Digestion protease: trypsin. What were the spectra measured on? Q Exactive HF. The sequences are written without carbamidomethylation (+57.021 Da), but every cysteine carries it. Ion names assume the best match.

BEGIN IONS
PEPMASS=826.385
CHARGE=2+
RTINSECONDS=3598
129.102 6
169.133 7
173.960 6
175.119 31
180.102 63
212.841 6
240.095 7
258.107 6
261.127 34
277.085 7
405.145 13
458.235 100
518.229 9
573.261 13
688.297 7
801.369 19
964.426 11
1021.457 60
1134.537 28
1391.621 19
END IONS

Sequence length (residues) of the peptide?
The peptide has 14 residues.

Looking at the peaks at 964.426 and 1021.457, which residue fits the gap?
It works out to 57.031, which fits glycine (G) (residue mass 57.021).

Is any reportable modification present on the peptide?
Modified: yes (oxidation on M2).

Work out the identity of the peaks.
y4 at 458.24, y9 at 1021.46, b2 at 261.13, y1 at 175.12, y10 at 1134.54, y7 at 801.37, y12 at 1391.62, int(M[+15.9949]EQ) at 405.15, y5 at 573.26, y8 at 964.43, b4 at 518.23, int(EQ-H2O) at 240.10, y6 at 688.30, int(M[+15.9949]E) at 277.09, int(EQ) at 258.11

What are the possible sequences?
1. LM[+15.9949]EQLGYLDDPADR (prob. 99%)